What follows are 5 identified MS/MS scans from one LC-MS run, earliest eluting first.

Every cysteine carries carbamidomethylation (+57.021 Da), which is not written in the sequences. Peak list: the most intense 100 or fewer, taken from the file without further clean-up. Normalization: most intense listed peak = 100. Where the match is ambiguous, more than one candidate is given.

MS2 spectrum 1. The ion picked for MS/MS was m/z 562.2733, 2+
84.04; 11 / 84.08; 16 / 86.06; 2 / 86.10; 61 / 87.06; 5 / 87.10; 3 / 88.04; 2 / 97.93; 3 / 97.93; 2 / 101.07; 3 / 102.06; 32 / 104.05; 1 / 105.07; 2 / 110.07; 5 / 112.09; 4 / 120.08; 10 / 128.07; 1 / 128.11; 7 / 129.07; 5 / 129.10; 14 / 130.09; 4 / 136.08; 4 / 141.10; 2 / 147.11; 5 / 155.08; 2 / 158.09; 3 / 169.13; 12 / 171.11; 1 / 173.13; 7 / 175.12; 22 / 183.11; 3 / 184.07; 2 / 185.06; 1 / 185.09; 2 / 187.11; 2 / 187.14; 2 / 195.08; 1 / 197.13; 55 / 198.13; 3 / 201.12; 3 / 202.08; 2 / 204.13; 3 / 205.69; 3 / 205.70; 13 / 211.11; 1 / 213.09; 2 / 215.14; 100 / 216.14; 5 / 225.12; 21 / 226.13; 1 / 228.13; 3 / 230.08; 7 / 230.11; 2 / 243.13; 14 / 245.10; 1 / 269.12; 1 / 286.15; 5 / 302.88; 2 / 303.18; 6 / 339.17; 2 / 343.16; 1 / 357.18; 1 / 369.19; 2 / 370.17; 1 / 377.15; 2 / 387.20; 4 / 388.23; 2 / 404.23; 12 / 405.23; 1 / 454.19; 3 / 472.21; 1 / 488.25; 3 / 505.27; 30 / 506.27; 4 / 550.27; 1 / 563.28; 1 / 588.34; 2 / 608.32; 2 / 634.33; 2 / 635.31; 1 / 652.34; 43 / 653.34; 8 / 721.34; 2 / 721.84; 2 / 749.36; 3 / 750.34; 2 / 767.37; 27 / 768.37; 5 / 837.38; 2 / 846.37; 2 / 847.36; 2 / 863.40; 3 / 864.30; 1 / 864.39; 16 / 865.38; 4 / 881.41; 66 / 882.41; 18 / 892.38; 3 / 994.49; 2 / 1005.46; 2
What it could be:
- [Acetyl]-SLNDFTTQR [probable]
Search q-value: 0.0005 | From protein: Myosin-6 (Myh6, Q02566) | Location: 1271-1279 | Residues whose order the peaks leave open: none
Explained peaks:
a2 215.14
y7 881.41
imm(L/I) 86.10
y5 652.34
a1 102.06
y4 505.27
y6 767.37
y1 175.12
b2-H2O 225.12
y7 13C 882.41
y7-NH3 864.39
b2 243.13
y3 404.23
imm(Q-NH3) 84.04
imm(F) 120.08
y5 13C 653.34
int. ND 230.08
y2 303.18
a2 13C 216.14
y6 13C 768.37
y2-NH3 286.15
imm(N) 87.06
y7-NH3 13C 865.38
y4 13C 506.27
y3-NH3 387.20
imm(R-NH3) 112.09
imm(Q) 101.07
y6-H2O 749.36
y7-H2O 863.40
y1-NH3 158.09
b4-H2O 454.19
imm(L/I) 13C 87.10
y4-NH3 488.25
int. LN 228.13
b3-H2O 339.17
int. ND-CO 202.08
int. TQ 230.11
int. NDF 377.15
imm(D) 88.04
y5-H2O 634.33
y6-NH3 750.34
y8 994.49
y5-NH3 635.31
b3 357.18
b4 472.21
int. LND 343.16
y3 13C 405.23
b2-H2O 13C 226.13

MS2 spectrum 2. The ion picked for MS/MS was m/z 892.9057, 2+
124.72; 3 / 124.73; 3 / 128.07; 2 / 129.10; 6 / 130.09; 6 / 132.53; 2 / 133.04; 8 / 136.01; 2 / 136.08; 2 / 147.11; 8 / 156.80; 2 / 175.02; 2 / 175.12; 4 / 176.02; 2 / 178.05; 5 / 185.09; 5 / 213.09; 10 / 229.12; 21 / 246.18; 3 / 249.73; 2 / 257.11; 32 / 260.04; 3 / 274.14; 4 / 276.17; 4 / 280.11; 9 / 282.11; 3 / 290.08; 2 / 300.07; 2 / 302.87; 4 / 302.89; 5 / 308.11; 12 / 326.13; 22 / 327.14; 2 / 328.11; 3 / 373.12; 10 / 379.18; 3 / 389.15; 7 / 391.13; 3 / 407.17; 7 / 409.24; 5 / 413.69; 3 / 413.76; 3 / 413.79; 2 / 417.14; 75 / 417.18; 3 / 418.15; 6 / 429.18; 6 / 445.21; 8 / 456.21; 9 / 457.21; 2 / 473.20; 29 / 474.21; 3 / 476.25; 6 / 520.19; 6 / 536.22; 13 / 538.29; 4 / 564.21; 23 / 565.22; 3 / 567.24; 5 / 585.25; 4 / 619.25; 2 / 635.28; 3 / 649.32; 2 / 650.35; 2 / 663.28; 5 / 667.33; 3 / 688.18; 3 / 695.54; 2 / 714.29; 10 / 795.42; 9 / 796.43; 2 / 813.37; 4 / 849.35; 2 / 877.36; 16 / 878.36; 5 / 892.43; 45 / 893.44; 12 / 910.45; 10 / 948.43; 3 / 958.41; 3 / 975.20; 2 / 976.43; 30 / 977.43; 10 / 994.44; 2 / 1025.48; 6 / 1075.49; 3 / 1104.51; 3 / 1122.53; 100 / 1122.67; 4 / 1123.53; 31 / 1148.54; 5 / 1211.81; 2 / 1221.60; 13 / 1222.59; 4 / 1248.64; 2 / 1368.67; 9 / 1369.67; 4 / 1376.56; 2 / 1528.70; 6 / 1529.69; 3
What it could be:
- [Delta:H(2)C(2)]-TECFVPDDKEEYVK [probable]
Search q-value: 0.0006 | From protein: Myosin-6 (Myh6, Q02566) | Location: 35-48 | Residues whose order the peaks leave open: none
Explained peaks:
y9 1122.53
b3 417.14
b2 257.11
y9 13C 1123.53
b4 564.21
a2 229.12
a4 536.22
y10 1221.60
int. CF 308.11
y7 910.45
int. PDDKEE 714.29
int. PD 213.09
y11 1368.67
y6 795.42
int. CF-CO 280.11
int. PDDK 456.21
y1 147.11
imm(C(cam)) 133.04
a3 389.15
int. CFV 407.17
b3 13C 418.15
y12 1528.70
y1-H2O 129.10
y1-NH3 130.09
y8 1025.48
int. PD-CO 185.09
b5 663.28
y3 409.24
y4 538.29
y10 13C 1222.59
int. PDDKE 585.25
y11 13C 1369.67
y5 667.33
a5 635.28
y9-H2O 1104.51
y12 13C 1529.69
b4 13C 565.22
y2 246.18
int. PDD 328.11
y6 13C 796.43
b11 1376.56
int. EC 290.08
imm(Y) 136.08
y5-H2O 649.32
int. PDDK 13C 457.21
b1 128.07

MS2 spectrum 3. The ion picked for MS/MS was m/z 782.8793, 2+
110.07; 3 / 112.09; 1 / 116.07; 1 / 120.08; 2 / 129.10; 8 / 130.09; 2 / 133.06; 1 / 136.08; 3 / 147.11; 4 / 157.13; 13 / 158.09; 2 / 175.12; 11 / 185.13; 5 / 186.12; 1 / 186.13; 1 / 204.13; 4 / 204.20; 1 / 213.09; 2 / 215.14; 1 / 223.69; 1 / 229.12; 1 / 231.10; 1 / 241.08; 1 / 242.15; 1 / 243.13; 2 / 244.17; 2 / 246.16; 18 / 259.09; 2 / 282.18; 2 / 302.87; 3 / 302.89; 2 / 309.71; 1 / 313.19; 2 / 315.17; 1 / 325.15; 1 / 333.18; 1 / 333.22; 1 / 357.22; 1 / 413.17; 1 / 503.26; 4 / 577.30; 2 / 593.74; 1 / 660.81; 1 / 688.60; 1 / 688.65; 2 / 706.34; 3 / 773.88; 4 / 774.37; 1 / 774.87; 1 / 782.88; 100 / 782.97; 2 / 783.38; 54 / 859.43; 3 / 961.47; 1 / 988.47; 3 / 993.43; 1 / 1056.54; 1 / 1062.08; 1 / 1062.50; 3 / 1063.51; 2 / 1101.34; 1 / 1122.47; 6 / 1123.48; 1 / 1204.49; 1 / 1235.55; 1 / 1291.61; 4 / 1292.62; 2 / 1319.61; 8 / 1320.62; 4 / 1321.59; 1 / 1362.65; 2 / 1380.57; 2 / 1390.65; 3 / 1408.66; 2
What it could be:
- IAQLEEQVEQEAR with a sodium ion in place of a proton (+21.982 Da) (unlocalised) [probable]
From protein: Myosin-11 (Myh11, O08638) | Location: 1823-1835
Explained peaks:
prec 2+ 782.88
prec 2+ 13C 783.38
y2 246.16
a2 157.13
y1 175.12
b11 1319.61
y9-NH3 1122.47
b2 185.13
b11 13C 1320.62
a11 1291.61
prec-H2O 2+ 773.88
y4 503.26
b12 1390.65
b9 1062.50
y8 988.47
b6 706.34
y7 859.43
a12 1362.65
b5 577.30
b3 313.19
a11 13C 1292.62
y1-NH3 158.09
b9 13C 1063.51
prec-NH3 2+ 13C 774.87
y10-NH3 1235.55
imm(R-NH3) 112.09
y9-NH3 13C 1123.48
int. VE 229.12
prec-NH3 2+ 774.37
b2 13C 186.13
int. QL 242.15

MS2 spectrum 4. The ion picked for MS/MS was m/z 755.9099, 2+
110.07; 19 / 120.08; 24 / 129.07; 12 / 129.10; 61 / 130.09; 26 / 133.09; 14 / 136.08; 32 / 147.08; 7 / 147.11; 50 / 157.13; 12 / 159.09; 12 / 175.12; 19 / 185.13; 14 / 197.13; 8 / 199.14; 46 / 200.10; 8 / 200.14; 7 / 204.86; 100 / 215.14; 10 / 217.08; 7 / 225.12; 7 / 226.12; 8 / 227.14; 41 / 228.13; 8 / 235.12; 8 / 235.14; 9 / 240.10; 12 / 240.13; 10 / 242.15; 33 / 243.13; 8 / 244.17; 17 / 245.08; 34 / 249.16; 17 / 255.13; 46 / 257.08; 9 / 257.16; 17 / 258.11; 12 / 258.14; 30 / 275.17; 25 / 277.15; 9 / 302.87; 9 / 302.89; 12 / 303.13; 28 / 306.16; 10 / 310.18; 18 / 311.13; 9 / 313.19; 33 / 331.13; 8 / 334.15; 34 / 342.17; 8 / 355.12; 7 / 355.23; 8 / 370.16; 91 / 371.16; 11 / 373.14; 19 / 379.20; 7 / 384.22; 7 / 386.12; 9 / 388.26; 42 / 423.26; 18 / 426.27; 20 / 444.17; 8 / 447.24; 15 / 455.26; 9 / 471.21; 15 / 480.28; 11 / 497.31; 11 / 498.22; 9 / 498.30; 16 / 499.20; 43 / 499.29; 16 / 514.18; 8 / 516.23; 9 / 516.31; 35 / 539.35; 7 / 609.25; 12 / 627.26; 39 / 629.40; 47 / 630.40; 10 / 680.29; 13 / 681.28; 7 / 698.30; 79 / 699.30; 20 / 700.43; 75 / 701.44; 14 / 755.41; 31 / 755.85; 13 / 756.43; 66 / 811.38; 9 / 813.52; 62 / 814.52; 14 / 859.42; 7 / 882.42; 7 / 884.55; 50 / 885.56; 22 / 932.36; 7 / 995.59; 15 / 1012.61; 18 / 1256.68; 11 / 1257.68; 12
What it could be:
- [Delta:H(2)C(2)]-VEDEQLVGVQLQK [probable]
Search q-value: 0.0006 | From protein: Myosin-7B (Myh7b, A2AQP0) | Location: 1101-1113 | Residues whose order the peaks leave open: V1-E2, L6-V9
Explained peaks:
b3 370.16
y1-H2O 129.10
y1 147.11
y8 884.55
b2 255.13
b4 499.20
y3 388.26
a2 227.14
b5 627.26
y4 516.31
y2-NH3 258.14
y1-NH3 130.09
y2 275.17
y8 13C 885.56
int. DEQ 373.14
y9 1012.61
y2-H2O 257.16
y4-H2O 498.30
y4-NH3 499.29
a4 471.21
y9-NH3 995.59
b5-H2O 609.25
y11 13C 1257.68
b3 13C 371.16
y11 1256.68
a3 342.17
int. DEQ-H2O 355.12
int. VGVQ 384.22

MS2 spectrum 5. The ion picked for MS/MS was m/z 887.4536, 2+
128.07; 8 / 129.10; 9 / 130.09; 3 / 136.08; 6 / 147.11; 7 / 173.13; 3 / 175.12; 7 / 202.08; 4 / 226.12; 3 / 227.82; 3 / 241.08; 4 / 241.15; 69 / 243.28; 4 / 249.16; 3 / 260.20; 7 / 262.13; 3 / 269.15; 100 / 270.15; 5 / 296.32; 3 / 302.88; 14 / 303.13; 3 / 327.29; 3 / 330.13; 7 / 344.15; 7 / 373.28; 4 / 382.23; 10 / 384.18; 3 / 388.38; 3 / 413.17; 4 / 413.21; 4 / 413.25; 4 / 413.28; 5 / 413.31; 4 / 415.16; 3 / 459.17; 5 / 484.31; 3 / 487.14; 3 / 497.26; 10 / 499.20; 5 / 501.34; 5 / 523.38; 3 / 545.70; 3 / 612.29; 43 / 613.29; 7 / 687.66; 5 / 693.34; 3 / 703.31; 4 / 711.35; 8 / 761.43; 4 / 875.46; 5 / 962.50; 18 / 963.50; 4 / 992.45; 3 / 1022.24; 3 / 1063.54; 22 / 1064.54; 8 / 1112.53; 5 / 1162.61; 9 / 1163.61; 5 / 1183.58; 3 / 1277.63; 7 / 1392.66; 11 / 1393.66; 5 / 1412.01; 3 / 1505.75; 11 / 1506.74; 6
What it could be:
- [Delta:H(2)C(2)]-LELDDVTSNMEQIIK [probable]
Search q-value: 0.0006 | Residues whose order the peaks leave open: L1-E2, M10-E11
Explained peaks:
b2 269.15
a2 241.15
b5 612.29
y9 1063.54
y8 962.50
y13 1505.75
y12 1392.66
b4 497.26
b3 382.23
y10 1162.61
y1-H2O 129.10
y9 13C 1064.54
b6 711.35
y2 260.20
int. DDV 330.13
y1 147.11
b5 13C 613.29
y11 1277.63
int. LDD 344.15
y13 13C 1506.74
b2 13C 270.15
y10 13C 1163.61
y4 501.34
y7 875.46
y12 13C 1393.66
y6 761.43
y3 373.28
y8 13C 963.50
int. SN 202.08
y1-NH3 130.09
y4-NH3 484.31
int. TSN 303.13
b6-H2O 693.34

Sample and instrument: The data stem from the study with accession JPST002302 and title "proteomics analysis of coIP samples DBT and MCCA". The sample was sourced from Mus musculus. Co-immunoprecipitation proteomics from mouse hearts to examine interaction partners of BCKDH complex component DBT and of MCCA in wild type versus mitolnc-deficient mice. Specific antibody pull-downs are compared with IgG control pull-downs, with three biological replicates per group, each analysed as several runs. Sample conditions: genotype: wild type; treatment: IgG control pull-down. Cleaved with trypsin. The mass spectrometer used was Q Exactive, with HCD as the fragmentation method.